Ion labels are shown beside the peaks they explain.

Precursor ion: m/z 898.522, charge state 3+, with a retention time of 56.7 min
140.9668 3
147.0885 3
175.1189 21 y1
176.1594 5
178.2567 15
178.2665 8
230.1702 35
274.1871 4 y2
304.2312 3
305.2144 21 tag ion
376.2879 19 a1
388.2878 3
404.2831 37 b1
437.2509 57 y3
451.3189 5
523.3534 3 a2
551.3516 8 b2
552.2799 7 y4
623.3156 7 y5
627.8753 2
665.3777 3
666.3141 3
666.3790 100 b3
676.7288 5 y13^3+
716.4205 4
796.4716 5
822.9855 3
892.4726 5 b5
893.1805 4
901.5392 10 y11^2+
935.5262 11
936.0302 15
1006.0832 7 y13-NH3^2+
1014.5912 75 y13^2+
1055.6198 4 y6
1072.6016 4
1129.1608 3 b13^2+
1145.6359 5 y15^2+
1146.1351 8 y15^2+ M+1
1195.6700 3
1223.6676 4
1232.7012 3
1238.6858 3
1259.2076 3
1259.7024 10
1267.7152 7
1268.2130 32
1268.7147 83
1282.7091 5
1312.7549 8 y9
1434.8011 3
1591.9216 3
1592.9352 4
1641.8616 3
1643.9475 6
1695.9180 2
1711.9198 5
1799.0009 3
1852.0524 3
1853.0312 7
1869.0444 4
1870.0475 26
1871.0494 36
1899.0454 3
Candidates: {"[TMTpro]-VFDPEGK[TMTpro]GSLK[TMTpro]ADYVR": 0.99}
Modifications: a TMTpro tag on the N-terminus, a TMTpro tag on K7 and a TMTpro tag on K11
Chemical formula: C104[13C]21H200N24[15N]6O34
Matched intensity: 51%
Backbone bonds with an ion: 11 of 15
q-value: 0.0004
Protein match: Myosin regulatory light chain 2, ventricular/cardiac muscle isoform (Myl2, P51667)
Protein's organism: Mus musculus
Measured neutral mass: 2692.544 Da
Residues the ladder does not order: P4-E5, G6-K7, G8-L10

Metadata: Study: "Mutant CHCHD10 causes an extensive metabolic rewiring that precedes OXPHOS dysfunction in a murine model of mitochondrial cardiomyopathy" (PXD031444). Organism(s): Mus musculus. The sample: material: heart. Cleavage enzyme: trypsin. These are HCD spectra acquired on Orbitrap Fusion Lumos.